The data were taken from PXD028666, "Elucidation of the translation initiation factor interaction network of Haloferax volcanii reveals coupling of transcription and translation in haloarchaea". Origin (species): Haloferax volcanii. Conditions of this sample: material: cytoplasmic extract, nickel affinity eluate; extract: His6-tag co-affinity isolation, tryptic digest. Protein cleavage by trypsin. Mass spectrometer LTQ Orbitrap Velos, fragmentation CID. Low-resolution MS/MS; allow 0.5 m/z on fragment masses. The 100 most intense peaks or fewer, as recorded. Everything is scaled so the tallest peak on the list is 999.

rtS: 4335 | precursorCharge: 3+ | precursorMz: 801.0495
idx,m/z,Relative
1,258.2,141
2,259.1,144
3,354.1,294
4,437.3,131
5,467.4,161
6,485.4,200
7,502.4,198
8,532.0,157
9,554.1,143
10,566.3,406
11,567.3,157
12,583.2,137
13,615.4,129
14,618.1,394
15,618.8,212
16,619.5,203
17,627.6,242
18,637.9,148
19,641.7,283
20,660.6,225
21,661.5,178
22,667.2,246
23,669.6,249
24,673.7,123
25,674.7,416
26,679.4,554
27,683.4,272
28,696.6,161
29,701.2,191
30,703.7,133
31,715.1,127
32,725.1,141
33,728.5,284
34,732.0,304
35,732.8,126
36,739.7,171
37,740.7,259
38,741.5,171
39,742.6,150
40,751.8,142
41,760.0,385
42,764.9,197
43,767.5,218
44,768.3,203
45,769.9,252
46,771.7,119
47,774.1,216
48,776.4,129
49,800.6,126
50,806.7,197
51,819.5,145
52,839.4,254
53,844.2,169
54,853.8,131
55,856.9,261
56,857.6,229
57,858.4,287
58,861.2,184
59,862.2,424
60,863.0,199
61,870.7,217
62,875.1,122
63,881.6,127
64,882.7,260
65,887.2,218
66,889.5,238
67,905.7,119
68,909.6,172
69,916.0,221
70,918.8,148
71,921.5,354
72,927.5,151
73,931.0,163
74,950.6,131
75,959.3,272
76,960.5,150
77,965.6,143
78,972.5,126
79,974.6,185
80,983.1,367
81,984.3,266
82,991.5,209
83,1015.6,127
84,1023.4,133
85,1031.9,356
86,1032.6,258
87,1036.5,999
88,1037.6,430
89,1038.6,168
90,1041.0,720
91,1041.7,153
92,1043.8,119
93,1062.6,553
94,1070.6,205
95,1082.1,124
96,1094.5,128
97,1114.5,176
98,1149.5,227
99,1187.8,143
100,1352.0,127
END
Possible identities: {"EGGQLGKHSTEQIDELLEDM(ox)R": 0.99}
Modified residues: oxidation on M20 | Theoretical neutral mass: 2400.1227 Da | Organism: Haloferax volcanii | Measured neutral mass: 2400.127 Da | Stretches of unproven order: E1-Q4, G6-Q12, E15-L16, M20-R21
Annotation:
437.3	y3
485.4	b5
566.3	y4
567.3	y4 isotope
618.1	b12-H2O++
674.7	b13-H2O++
679.4	y5
683.4	b13++
732.0	b14-H2O++
862.2	b16++
918.8	b17++
921.5	y7
959.3	y16++
983.1	b18++
1015.6	y17++
1036.5	y8
1037.6	y8 isotope
1041.0	b19++
1149.5	y9